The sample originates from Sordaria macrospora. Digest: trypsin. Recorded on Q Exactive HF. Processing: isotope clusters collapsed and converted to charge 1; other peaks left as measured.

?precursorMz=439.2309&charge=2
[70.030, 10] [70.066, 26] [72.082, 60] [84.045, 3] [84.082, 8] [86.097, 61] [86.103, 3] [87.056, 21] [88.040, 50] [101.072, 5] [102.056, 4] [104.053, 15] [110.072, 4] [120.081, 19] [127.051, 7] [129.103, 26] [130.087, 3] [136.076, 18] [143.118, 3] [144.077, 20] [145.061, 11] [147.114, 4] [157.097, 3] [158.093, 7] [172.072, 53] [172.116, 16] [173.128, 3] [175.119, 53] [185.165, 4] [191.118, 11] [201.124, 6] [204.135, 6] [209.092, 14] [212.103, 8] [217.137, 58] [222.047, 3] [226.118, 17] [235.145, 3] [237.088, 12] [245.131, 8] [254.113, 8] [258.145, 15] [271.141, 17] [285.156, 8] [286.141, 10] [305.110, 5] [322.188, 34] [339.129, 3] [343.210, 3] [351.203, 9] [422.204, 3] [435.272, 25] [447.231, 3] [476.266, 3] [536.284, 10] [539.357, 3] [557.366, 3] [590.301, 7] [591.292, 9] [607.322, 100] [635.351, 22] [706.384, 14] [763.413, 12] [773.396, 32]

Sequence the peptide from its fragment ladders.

Taking the precursor at m/z 439.2309 with its charge of 2+, we get a neutral mass of 876.447 Da.

y series read C-terminus first; origin at water plus a proton (19.018):
y1 175.119: +156.101 = R
y2 322.188: +147.069 = F
y3 435.272: +113.084 = L/I
y4 607.322: +172.050 = D(+57.02)
y5 706.384: +99.062 = V
y6 763.413: +57.029 = G
Delta (MH+ - last y): 114.04 = N

Reading the b ions from the N-terminus, with a proton (1.007) as the start:
b2 172.072: +171.065 = possibly G + N
b3 271.141: +99.069 = V

Assigned peptide NGVD[Carbamidomethyl]IFR, theoretical mass 876.445 Da. Caveat: nothing in these steps tells L from I.

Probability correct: 0.90
Fragment annotation: y1+ (175.12), y2+ (322.19), y3+ (435.27), y4+ (607.32), y5+ (706.38), y6+ (763.41), b2+ (172.07), b3+ (271.14), y1-NH3+ (158.09), b3-NH3+ (254.11), a1+ (87.06), a2+ (144.08), int(GV-CO) (129.10), int(GV) (157.10), int(D[Carbamidomethyl]I-CO) (258.15), int(D[Carbamidomethyl]I) (286.14), imm. V (72.08), imm. L/I (86.10), imm. F (120.08)